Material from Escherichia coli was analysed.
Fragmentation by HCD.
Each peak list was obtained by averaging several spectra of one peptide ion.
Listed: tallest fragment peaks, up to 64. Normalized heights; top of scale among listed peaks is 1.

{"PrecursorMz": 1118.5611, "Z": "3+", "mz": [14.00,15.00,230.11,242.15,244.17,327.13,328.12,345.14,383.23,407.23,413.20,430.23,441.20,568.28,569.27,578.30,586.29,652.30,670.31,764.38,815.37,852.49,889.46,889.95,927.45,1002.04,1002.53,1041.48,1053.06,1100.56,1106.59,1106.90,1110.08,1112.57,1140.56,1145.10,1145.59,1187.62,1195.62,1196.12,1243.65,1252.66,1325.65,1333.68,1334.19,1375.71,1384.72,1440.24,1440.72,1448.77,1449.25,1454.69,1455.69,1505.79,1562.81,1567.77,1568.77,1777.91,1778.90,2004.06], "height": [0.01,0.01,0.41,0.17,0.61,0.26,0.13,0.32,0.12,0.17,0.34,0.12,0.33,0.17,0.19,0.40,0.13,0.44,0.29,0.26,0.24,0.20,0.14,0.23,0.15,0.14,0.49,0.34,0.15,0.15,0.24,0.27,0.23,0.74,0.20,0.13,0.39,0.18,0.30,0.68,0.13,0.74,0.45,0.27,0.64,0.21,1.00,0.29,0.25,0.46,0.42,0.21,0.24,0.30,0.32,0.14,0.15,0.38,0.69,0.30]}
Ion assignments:
ion	m/z
y(2) +PK	244.17
y(3) +Y	407.23
y(5) +GN	578.30
y(6) +W	764.38
y(7) +Y	927.45
y(8) +N	1041.48
y(9) +V	1140.56
y(11) +GQ	1325.65
y(12) +E	1454.69
y(13) +L	1567.77
y(15) +PL	1777.91
y(15)++	889.46
y(17)++ +PK	1002.04
y(19)++ +N[Deamidated]T	1110.08
y(20)++ +A	1145.59
y(21)++ +T	1196.12
y(22)++ +L	1252.66
y(23)++ +Y	1334.19
y(24)++ +T	1384.72
y(27)++ +DLQ	1562.81
b(2) +QT	230.11
b(3) +D	345.14
b(5) +LQ	586.29
y(21)-NH3++	1187.62
y(22)-H2O++	1243.65
y(24)-H2O++	1375.71
y(25)-NH3++	1440.24
b(3)-H2O	327.13
b(3)-NH3	328.12
b(4)-NH3	441.20
b(5)-H2O	568.28
b(5)-NH3	569.27
b(6)-NH3	670.31
precursor-H2O+++	1112.57
LQ internal	242.15
y(15)++ iso1	889.95
y(12) iso1	1455.69
y(13) iso1	1568.77
y(15) iso1	1778.90
Proposed sequence: QTDLQTYLTAN[Deamidated]TPKPLLEGQVNYWGNYPK 99%
Modifications: deamidation on N11 | Formula: C153H229N37O48 | Theoretical neutral mass: 3352.6616 Da | Cleavages seen: 20 of 28 | Species: Escherichia coli | Order not shown by the fragments: Q1-T2, L4-Q5, N11-T12, P13-K14, P15-L16, G19-Q20, G25-N26, P28-K29